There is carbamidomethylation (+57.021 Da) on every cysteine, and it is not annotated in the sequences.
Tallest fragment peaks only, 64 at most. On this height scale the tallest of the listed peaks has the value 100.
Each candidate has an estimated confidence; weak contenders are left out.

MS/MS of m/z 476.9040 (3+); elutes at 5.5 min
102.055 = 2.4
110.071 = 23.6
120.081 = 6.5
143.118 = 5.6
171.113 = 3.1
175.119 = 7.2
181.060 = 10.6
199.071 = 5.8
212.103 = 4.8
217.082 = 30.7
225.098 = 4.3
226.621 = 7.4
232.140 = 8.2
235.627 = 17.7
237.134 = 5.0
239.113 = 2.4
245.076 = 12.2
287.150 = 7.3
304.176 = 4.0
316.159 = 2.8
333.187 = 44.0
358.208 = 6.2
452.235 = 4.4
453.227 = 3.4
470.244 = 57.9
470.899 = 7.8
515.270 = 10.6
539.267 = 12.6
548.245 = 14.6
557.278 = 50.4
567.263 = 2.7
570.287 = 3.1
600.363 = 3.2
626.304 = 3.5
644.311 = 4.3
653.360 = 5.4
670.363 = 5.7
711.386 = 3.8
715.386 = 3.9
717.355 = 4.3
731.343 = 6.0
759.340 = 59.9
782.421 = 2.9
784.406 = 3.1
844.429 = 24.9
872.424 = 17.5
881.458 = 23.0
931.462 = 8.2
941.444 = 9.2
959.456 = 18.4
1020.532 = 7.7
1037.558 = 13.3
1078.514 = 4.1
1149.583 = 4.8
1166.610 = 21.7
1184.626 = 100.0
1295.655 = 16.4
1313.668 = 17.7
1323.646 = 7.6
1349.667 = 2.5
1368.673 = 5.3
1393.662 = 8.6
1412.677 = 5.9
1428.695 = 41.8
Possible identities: {"DEFRPNLSHTGR": "99%"}
Modifications: none
Observed mass: 1427.690 Da
Peaks accounted for: 102.055 [imm. E] | 110.071 [imm. H] | 120.081 [imm. F] | 175.119 [y1] | 212.103 [PN internal] | 217.082 [a2] | 225.098 [SH internal] | 226.621 [y4-18(2+)] | 232.140 [y2] | 235.627 [y4(2+)] | 239.113 [HT internal] | 245.076 [b2] | 304.176 [FR internal] | 316.159 [y3-17] | 333.187 [y3] | 452.235 [y4-18] | 470.244 [y4] | 470.899 [prec-18(3+)] | 515.270 [FRPN internal] | 539.267 [y5-18] | 548.245 [b4] | 557.278 [y5] | 670.363 [y6] | 731.343 [a6] | 759.340 [b6] | 784.406 [y7] | 844.429 [a7] | 872.424 [b7] | 881.458 [y8] | 931.462 [a8] | 941.444 [b8-18] | 959.456 [b8] | 1020.532 [y9-17] | 1037.558 [y9] | 1078.514 [b9-18] | 1166.610 [y10-18] | 1184.626 [y10] | 1295.655 [y11-18] | 1313.668 [y11] | 1428.695 [prec]

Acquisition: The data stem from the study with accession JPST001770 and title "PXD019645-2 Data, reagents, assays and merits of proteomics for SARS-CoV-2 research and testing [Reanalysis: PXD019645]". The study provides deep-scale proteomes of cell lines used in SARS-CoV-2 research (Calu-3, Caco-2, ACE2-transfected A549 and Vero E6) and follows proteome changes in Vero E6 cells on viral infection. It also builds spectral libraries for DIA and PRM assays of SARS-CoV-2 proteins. The enzyme used for digestion was trypsin. Acquired on Orbitrap Fusion Lumos.